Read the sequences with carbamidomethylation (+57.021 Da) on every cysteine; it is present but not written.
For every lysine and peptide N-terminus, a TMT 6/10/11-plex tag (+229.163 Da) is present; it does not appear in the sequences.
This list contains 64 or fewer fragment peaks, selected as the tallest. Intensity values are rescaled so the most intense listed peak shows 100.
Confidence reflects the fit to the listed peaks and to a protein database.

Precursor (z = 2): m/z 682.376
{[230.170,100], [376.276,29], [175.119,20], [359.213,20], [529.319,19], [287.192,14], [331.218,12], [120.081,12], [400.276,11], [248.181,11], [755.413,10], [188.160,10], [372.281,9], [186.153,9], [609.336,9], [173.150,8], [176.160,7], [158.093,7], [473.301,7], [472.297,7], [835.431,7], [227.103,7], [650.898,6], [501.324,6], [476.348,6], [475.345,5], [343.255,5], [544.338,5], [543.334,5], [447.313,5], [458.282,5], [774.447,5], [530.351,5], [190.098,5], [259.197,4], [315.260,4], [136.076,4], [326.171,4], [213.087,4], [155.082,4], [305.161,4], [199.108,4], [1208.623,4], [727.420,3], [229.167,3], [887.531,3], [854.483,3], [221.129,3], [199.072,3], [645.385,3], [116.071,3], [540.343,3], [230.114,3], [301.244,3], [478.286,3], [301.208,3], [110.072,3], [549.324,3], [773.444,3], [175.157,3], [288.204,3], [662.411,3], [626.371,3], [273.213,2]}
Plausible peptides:
1. GLEPEVSTFR [very high]
PTMs: only the fixed ones
Formula: C58[13C]4H99N14[15N]O19
Explained intensity: 49%
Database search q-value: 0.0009
Neutral mass: 1362.737 Da
Order not shown by the fragments: S7-F9
Ions assigned:
175.119	y1
609.336	y5
835.431	y7
287.192	b1
400.276	b2
529.319	b3
626.371	b4
755.413	b5
854.483	b6
158.093	y1-17
305.161	y2-17
259.197	a1
372.281	a2
501.324	a3
727.420	a5
326.171	int PEV
120.081	immonium F
230.170	cleaved tag

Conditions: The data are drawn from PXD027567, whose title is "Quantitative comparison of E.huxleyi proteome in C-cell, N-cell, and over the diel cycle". Sample species: Emiliania huxleyi. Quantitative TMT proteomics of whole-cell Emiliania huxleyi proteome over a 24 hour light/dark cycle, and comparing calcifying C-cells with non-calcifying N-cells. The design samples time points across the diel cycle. Protease for the digest: trypsin. Instrument used: Q Exactive HF. Fragmentation used: HCD.